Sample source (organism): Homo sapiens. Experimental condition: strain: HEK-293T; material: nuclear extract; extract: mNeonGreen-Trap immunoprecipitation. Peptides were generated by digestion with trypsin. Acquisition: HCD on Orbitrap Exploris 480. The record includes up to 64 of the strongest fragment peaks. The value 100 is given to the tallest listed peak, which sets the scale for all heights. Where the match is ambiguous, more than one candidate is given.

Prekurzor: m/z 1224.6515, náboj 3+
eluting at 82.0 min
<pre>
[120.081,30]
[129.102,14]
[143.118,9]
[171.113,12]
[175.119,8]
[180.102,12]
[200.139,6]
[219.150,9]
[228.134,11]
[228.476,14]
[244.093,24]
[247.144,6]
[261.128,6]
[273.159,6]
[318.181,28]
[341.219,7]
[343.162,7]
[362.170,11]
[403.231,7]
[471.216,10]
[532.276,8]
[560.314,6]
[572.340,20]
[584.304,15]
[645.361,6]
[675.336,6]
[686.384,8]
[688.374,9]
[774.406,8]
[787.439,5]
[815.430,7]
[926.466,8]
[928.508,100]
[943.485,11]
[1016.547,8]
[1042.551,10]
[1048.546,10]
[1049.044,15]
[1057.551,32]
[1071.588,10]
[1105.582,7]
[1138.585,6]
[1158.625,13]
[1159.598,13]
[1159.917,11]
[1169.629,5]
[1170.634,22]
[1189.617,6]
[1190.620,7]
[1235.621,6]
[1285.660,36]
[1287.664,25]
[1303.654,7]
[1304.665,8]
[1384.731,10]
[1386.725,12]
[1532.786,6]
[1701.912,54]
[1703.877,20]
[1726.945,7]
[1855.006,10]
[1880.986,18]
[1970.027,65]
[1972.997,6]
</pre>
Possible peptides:
  AVFVDLEPTVIDEVRTGTYRQLFHPEQLITGK	60%
Observed mass: 3670.933 Da
Fragment assignments: imm. F 120.081; y1-H2O 129.102; a2 143.118; b2 171.113; b3 318.181; b5 532.276; b6 645.361; b7 774.406; y10 1169.629